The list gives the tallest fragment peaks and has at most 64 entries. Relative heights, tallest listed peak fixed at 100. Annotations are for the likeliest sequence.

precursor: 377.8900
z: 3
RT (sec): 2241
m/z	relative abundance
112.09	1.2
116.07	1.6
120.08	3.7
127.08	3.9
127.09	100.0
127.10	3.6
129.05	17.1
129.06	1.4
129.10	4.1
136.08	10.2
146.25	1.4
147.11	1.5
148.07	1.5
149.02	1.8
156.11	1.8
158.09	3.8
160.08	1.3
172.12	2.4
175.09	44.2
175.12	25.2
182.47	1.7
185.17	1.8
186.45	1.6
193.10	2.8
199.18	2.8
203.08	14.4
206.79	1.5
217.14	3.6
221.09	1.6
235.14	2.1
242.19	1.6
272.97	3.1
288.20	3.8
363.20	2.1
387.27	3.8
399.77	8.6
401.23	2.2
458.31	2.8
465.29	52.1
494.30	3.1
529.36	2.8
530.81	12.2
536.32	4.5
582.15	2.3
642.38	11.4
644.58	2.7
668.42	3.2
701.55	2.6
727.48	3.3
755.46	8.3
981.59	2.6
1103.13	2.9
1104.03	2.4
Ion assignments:
* 175.12 = y1
* 288.20 = y2
* 387.27 = y3
* 458.31 = y4
* 399.77 = y7^2+
* 465.29 = y8^2+
* 530.81 = y9^2+
* 203.08 = b2
* 158.09 = y1-17
* 668.42 = y6-17
* 175.09 = a2
* 401.23 = int(MLR)
* 112.09 = Imm-R-17
Call: AMMLRAAVLR 90%
Formula: C48H90N16O11S2
Calculated monoisotopic mass: 1130.6416 Da
Mass error: +5.8 ppm
Share of listed intensity explained: 43%
Source protein: COP9 signalosome complex subunit 1 (GPS1, Q13098)
Taxon: Homo sapiens
Residues whose order the peaks leave open: L4-A6

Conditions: Organism(s): Homo sapiens. Protease: trypsin. Method used for fragmentation: HCD.